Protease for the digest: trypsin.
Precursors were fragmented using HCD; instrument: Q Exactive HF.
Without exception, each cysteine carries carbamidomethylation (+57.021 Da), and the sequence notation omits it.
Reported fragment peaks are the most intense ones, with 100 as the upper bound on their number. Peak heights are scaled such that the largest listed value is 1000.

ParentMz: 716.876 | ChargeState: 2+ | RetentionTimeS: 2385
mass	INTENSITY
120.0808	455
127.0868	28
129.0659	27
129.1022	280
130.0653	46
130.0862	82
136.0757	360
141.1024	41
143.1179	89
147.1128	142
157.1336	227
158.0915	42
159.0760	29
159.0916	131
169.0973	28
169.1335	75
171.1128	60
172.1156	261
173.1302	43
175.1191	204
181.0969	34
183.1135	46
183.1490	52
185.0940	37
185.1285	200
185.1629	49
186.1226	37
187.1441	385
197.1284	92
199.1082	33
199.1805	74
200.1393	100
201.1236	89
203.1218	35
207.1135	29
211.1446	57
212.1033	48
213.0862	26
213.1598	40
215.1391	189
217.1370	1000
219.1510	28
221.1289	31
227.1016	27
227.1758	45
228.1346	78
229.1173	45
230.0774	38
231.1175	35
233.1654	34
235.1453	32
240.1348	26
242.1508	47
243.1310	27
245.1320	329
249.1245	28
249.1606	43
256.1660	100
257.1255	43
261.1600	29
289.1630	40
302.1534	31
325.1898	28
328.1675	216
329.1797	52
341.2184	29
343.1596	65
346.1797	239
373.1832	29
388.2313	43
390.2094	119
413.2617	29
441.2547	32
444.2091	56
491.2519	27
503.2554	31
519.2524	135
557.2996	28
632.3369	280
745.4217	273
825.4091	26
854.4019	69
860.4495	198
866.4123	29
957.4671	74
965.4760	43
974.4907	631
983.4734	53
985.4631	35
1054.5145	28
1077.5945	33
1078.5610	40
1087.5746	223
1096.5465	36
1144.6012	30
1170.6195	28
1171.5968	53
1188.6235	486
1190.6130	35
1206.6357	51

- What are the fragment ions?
  175.1191: y1 +R
289.1630: y2 +N
390.2094: y3 +T
519.2524: y4 +E
632.3369: y5 +L
745.4217: y6 +I
860.4495: y7 +D
974.4907: y8 +N
1087.5746: y9 +I
1188.6235: y10 +T
245.1320: b2 +MI
346.1797: b3 +T
1144.6012: b10
158.0915: y1-NH3
373.1832: y3-NH3
957.4671: y8-NH3
1170.6195: y10-H2O
1171.5968: y10-NH3
328.1675: b3-H2O
441.2547: b4-H2O
217.1370: a2
187.1441: int. IT-CO
197.1284: int. IT-H2O
199.1805: int. IL-CO
200.1393: int. IN-CO
201.1236: int. DI-CO
215.1391: int. IT
227.1758: int. IL
228.1346: int. IN
229.1173: int. DI
230.0774: int. ND
329.1797: int. TIN
343.1596: int. IND
444.2091: int. TIND

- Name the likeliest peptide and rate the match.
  {"MITINDILETNR": "firm, 99%"}

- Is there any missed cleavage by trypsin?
  None.